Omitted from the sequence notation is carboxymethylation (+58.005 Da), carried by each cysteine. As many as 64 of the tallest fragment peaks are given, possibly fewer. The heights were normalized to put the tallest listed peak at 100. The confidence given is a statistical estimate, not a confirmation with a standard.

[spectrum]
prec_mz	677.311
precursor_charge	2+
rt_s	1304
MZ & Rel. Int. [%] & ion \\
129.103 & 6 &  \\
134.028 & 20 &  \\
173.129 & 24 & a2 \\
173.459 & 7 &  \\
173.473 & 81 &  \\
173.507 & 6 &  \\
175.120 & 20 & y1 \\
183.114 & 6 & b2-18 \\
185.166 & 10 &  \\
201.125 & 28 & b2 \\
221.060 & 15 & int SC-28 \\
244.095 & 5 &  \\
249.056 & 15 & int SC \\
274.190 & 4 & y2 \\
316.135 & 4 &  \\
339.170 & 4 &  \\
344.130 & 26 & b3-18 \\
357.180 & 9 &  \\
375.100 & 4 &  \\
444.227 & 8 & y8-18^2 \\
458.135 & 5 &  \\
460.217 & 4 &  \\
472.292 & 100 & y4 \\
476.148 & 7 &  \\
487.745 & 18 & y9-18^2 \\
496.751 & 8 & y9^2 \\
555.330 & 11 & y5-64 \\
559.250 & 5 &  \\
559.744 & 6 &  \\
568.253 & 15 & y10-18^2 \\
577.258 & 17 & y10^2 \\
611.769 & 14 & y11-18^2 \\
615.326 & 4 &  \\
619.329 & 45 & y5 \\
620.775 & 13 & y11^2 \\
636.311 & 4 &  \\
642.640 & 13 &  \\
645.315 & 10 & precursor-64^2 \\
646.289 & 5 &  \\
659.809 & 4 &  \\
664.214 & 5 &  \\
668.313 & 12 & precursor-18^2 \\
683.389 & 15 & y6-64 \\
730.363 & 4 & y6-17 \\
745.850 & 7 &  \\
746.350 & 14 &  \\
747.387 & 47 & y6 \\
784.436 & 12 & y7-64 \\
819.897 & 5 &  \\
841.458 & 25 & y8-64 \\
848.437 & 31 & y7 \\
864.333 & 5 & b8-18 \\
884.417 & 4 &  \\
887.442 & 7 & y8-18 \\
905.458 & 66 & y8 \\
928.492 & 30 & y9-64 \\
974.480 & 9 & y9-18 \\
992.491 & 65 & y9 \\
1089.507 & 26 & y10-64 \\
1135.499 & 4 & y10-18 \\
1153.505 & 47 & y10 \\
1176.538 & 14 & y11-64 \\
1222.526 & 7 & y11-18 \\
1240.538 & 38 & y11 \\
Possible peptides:
- ISCSGTQM(+15.99)PTVR - 99%
PTMs: oxidation on M8
Elemental formula: C53H92N16O21S2
Monoisotopic mass: 1352.6064 Da
Explained intensity: 78%
Observed mass: 1352.607 Da

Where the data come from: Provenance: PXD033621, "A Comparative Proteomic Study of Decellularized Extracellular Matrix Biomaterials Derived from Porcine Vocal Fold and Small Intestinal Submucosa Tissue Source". Organism(s): Sus scrofa. Digested with trypsin. Acquisition instrument: Orbitrap Fusion.